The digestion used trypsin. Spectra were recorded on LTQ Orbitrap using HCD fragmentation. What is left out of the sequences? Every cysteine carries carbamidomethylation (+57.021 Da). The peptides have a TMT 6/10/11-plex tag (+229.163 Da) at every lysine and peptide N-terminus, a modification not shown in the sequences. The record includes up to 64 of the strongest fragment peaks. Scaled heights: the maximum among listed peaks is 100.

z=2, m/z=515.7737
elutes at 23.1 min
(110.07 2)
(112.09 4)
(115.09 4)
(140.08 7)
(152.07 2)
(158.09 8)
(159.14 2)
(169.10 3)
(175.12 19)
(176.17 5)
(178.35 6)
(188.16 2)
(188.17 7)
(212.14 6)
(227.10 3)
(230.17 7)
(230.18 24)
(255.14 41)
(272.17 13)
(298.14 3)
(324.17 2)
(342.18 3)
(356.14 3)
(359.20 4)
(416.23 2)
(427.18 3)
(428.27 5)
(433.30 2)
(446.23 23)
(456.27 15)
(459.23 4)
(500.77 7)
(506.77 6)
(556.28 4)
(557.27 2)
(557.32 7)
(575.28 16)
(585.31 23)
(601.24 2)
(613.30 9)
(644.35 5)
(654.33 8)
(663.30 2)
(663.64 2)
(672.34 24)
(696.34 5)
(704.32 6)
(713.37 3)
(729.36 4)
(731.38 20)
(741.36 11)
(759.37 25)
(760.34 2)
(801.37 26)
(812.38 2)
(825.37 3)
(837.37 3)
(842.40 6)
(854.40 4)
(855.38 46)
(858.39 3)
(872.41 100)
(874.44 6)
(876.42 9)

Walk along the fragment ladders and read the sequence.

The precursor ion (m/z 515.7737, charge 2+) has a neutral mass of 1029.533 Da.

y series read C-terminus first; origin at water plus a proton (19.018):
y1 175.12: +156.10 = R
y2 272.17: +97.05 = P
y3 359.20: +87.03 = S
y4 446.23: +87.03 = S
y5 575.28: +129.05 = E
y6 704.32: +129.04 = E
Spacing between the final y ion and MH+: 326.22 = P with the terminal +229.16

b series | from N-terminus | start H+ (1.007):
b2 456.27: +455.26 = a gap that could be E + P, after taking off the terminal +229.16
b3 585.31: +129.04 = E
b4 672.34: +87.03 = S
b5 759.37: +87.03 = S
Interval from the last b ion to the full peptide (MH+ less H2O): 253.16 = a gap that could be P + R

Peptide matched to the spectrum: PEESSPR, computed mass 1029.529 Da.

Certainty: highly likely
Fragment assignments: 112.09 Imm-R-NH3, 158.09 y1-NH3, 175.12 y1, 230.17 intact tag, 255.14 y2-NH3, 272.17 y2, 342.18 y3-NH3, 359.20 y3, 446.23 y4, 456.27 b2, 506.77 parent-H2O++, 557.27 y5-H2O, 557.32 a3, 575.28 y5, 585.31 b3, 644.35 a4, 654.33 b4-H2O, 672.34 b4, 704.32 y6, 731.38 a5, 741.36 b5-H2O, 759.37 b5